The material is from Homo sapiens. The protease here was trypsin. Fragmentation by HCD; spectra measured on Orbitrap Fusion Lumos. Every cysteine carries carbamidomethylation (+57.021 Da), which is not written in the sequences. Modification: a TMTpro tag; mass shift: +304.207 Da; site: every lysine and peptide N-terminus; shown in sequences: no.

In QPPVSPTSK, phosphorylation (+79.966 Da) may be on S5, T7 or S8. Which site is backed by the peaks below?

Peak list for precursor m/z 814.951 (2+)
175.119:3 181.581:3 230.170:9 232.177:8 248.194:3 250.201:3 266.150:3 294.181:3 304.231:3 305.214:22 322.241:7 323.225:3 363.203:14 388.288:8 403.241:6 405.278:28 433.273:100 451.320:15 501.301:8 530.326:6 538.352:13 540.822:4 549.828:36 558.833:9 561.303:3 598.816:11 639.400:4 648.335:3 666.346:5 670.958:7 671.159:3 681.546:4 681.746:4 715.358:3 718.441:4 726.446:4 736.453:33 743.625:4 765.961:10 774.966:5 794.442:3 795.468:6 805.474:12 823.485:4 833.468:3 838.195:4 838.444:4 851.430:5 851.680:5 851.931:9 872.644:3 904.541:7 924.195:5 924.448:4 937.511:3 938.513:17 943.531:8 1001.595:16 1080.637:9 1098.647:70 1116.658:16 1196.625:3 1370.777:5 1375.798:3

The modification is assigned to S5: QPPVS[Phospho]PTSK. The observation of y3 at 639.400 and y4 at 736.453 is consistent with S5 and inconsistent with T7. The signal assigned to y2 at 538.352, y3 at 639.400 and y4 at 736.453 is compatible with S5 and not with S8.

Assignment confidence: 99%
Labelled peaks: b1 (433.27), y8-H3PO4 (1098.65), y8-H3PO4^2 (549.83), y4 (736.45), a1 (405.28), cleaved tag (305.21), y7-H3PO4 (1001.60), y1 (451.32), y2 (538.35), y5-H3PO4 (805.47), y8^2 (598.82), precursor-H3PO4^2 (765.96), y7-H3PO4^2 (501.30), y6-H3PO4 (904.54), y5-H3PO4^2 (403.24), b5-H3PO4 (795.47), b2 (530.33), y3 (639.40), y4-H2O (718.44), b4 (726.45), y8 (1196.63), PPV internal (294.18)